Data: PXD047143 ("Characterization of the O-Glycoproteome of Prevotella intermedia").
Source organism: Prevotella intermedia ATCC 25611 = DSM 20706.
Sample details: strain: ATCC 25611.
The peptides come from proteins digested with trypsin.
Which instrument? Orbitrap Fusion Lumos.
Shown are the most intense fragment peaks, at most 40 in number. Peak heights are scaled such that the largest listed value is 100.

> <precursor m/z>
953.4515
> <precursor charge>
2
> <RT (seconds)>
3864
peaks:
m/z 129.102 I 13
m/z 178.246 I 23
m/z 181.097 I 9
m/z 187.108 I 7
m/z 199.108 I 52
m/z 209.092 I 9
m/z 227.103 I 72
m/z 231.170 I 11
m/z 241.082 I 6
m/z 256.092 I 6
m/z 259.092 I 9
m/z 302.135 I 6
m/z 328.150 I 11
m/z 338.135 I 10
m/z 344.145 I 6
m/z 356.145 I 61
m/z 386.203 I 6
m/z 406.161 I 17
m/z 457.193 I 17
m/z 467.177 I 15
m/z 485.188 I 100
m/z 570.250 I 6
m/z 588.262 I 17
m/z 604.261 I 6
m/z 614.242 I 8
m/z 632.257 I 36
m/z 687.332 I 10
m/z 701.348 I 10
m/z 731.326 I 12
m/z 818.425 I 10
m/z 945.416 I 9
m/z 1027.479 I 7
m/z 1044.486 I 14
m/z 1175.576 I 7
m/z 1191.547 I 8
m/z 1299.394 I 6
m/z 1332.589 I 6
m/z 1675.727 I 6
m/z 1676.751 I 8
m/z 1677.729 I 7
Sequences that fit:
* [Delta:H(2)C(2)]-EAEEFVEDIKDAASDVL (confidence 0.40)
* other (confidence 0.60)
Annotated peaks: a2 at 199.108, b2-H2O at 209.092, b2 at 227.103, y2 at 231.170, internal EE-H2O at 241.082, internal EE at 259.092, internal SDV at 302.135, a3 at 328.150, b3-H2O at 338.135, internal VED at 344.145, b3 at 356.145, internal KDAA at 386.203, internal EEF at 406.161, a4 at 457.193, b4-H2O at 467.177, b4 at 485.188, a5 at 604.261, b5-H2O at 614.242, b5 at 632.257, b6 at 731.326, y8 at 818.425, y11 at 1175.576, b15 at 1675.727